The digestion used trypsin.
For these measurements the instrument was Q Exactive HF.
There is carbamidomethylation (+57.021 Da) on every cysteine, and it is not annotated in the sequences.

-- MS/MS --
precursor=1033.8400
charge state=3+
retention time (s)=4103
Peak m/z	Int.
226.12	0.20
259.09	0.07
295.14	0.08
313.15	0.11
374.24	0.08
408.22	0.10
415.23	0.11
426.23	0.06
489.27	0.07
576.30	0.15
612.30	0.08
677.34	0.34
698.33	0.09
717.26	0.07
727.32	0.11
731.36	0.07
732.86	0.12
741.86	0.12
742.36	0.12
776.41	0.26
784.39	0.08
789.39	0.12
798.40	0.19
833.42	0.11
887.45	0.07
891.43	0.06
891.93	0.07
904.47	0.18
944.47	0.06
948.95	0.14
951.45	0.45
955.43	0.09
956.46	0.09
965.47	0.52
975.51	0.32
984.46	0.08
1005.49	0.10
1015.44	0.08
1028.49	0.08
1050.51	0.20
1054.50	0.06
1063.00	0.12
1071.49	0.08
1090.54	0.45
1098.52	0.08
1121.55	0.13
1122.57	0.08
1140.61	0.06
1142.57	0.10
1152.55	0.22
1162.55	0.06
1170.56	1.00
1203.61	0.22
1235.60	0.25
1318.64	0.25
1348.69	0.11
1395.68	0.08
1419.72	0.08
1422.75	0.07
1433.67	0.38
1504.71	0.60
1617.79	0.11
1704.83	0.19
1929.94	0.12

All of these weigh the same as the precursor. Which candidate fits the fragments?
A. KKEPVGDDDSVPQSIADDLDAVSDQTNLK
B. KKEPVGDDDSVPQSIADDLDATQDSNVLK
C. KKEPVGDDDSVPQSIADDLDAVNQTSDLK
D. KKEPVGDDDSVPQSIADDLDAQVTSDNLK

Option D: KKEPVGDDDSVPQSIADDLDAQVTSDNLK. b and y ions matched to peaks: 24 for A, 23 for B, 23 for C and 29 for D.

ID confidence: confident
Assigned peaks:
374.24,y3
489.27,y4
576.30,y5
677.34,y6
776.41,y7
904.47,y8
975.51,y9
1090.54,y10
1203.61,y11
1318.64,y12
1433.67,y13
1504.71,y14
1617.79,y15
1704.83,y16
1929.94,y18
965.47,y18^2
984.46,b9
1071.49,b10
1170.56,b11
1395.68,b13
698.33,b13^2
741.86,b14^2
798.40,b15^2
891.43,b17^2
948.95,b18^2
1005.49,b19^2
1063.00,b20^2
1098.52,b21^2
1162.55,b22^2
887.45,y8-NH3
956.46,y18-H2O^2
1152.55,b11-H2O
732.86,b14-H2O^2
789.39,b15-H2O^2
1142.57,a11
226.12,internal-PQ
295.14,internal-PQS-H2O
313.15,internal-PQS
426.23,internal-PQSI
612.30,internal-PQSIAD
891.93,b17^2 13C
Another precursor seems to contribute: EEEEEALNAVGYDDIGGVR, charge 2, m/z 1032.98; its peaks: b2 259.09, b6 717.26, y7 731.36, y9 951.45, y10 1050.51, y11 1121.55, y12 1235.60, y13 1348.69, y14 1419.72